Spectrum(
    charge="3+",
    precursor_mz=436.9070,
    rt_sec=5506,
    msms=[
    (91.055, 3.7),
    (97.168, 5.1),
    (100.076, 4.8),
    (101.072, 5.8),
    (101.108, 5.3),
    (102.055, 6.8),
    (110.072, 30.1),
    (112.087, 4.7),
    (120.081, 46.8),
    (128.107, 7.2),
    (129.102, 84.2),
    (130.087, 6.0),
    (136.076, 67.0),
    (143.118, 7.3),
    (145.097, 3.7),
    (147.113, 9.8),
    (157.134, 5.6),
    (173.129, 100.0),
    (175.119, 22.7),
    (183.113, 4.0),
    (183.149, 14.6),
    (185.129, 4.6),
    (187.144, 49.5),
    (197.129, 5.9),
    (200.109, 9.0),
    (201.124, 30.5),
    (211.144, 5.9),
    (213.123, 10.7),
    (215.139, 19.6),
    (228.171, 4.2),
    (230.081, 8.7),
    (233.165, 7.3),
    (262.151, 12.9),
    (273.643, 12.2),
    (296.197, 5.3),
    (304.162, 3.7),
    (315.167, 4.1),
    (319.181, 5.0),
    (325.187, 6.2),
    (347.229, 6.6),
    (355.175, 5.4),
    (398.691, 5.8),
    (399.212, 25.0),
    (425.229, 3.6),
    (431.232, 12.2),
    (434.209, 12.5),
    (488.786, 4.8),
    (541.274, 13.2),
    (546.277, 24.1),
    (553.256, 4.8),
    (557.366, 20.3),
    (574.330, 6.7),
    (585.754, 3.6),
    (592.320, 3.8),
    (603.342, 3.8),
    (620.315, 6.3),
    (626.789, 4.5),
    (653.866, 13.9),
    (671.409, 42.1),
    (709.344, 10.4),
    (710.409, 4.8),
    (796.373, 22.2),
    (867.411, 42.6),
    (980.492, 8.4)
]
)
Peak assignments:
* 175.119 = y1
* 262.151 = y2
* 399.212 = y3
* 200.109 = y3++
* 546.277 = y4
* 273.643 = y4++
* 709.344 = y5
* 355.175 = y5++
* 796.373 = y6
* 398.691 = y6++
* 867.411 = y7
* 434.209 = y7++
* 980.492 = y8
* 541.274 = y9++
* 228.171 = b2
* 211.144 = b2-NH3
* 101.108 = a1
* 431.232 = precursor-NH3+++
* 157.134 = int IA-CO
* 173.129 = int VT-CO
* 183.113 = int VT-H2O
* 185.129 = int IA
* 187.144 = int TI-CO
* 197.129 = int TI-H2O
* 201.124 = int VT
* 215.139 = int TI
* 110.072 = immonium H
* 112.087 = immonium R-NH3
* 120.081 = immonium F
* 136.076 = immonium Y
Best candidate: KVTIASYFHSR
Est. probability: 99%
Other possibilities: none
PTMs: none | Molecular formula: C60H93N17O16 | Precursor error: +0.4 ppm | Share of listed intensity explained: 65% | Bond coverage: 9 of 10 | Measured neutral mass: 1307.699 Da | Stretches of unproven order: K1-V2

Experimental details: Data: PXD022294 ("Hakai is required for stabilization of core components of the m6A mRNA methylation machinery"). This sample is of Drosophila melanogaster origin. Conditions of this sample: strain: S2R+; material: cells; genotype: control knockdown (lacZ dsRNA). Protein cleavage by trypsin. The instrument in this experiment was Q Exactive Plus; ions were fragmented by HCD.